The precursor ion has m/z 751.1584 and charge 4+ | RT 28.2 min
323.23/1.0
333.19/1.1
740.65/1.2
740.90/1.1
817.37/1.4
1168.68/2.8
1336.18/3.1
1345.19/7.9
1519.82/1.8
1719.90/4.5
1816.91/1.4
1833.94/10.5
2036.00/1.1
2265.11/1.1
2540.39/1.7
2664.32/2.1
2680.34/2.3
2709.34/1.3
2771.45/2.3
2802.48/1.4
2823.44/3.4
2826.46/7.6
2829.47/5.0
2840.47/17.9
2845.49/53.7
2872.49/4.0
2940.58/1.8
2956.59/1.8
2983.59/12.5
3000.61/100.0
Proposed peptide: [TMTpro]-K[TMTpro]TQSN[Deamidated]NAENK[TMTpro]RPEEETGR
How sure: fairly confident, 90%
Mods: a TMTpro tag on the N-terminus, a TMTpro tag on K1, deamidation on N5 and a TMTpro tag on K10
Monoisotopic mass: 3000.6046 Da
Error: -0.0 ppm
Intensity explained: 11%
Backbone bonds with an ion: 8 of 17
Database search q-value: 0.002
Source protein: Serine/threonine-protein kinase MARK2 (Mark2, O08679)
Residues: 425-442
Species: Rattus norvegicus
Measured neutral mass: 3000.604 Da
Interpreted peaks:
1833.94: y13
1719.90: y12
1168.68: b5
1519.82: y10
2540.39: b14
1816.91: y13-NH3
817.37: y7
2036.00: y15
333.19: y3
2265.11: y17

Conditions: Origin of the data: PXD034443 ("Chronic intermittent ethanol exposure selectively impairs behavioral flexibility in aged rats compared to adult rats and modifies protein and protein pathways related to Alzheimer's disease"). Organism: Rattus norvegicus. The proteins underwent trypsin digestion. The measurements were made on Q Exactive HF.